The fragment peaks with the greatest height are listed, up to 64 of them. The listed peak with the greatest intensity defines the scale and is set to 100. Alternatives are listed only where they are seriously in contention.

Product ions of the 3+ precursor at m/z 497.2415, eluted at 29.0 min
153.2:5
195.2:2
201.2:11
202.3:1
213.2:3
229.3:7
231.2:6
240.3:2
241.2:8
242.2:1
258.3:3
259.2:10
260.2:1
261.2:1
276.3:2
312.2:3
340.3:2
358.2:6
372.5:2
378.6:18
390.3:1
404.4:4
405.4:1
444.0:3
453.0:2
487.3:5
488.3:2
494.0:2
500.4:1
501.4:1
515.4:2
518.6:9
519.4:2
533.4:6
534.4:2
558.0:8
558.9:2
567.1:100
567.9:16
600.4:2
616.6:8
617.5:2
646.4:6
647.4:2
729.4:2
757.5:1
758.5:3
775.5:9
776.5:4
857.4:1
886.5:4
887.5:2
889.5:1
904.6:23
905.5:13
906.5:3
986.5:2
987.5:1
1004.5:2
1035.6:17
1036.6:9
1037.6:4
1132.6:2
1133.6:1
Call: EEVPMEEIEKEK, probability 99%
Modifications: none; Molecular formula: C63H104N14O25S; Precursor error: +0.6 ppm; Bond coverage: 9 of 11; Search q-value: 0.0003; Measured neutral mass: 1488.703 Da; Order taken from the database: E11-K12
Peak annotations: 567.1 (y9++); 904.6 (y7+); 378.6 (y9+++); 1035.6 (y8+); 905.5 (y7+ iso1); 259.2 (b2+); 1036.6 (y8+ iso1); 518.6 (y8++); 775.5 (y6+); 616.6 (y10++); 241.2 (b2-H2O+); 558.0 (y9-H2O++); 358.2 (b3+); 533.4 (y4+); 646.4 (y5+); 231.2 (a2+); 404.4 (y3+); 776.5 (y6+ iso1); 886.5 (y7-H2O+); 758.5 (y6-NH3+); 444.0 (y7-H2O++); 276.3 (y2+); 647.4 (y5+ iso1); 340.3 (b3-H2O+); 887.5 (y7-H2O+ iso1); 534.4 (y4+ iso1); 1132.6 (y9+); 405.4 (y3+ iso1); 1133.6 (y9+ iso1)

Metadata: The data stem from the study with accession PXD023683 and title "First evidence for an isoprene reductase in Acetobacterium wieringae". Sample details: organism: enrichment culture (Acetobacterium wieringae and Comamonas sp.); material: cells; medium: H2/bicarbonate minimal medium; treatment: isoprene; time: 10 days. Proteins were cut into peptides with trypsin. Mass spectrometer: Orbitrap Fusion Lumos. Fragmentation method: HCD. Fragment tolerance: 0.5 m/z.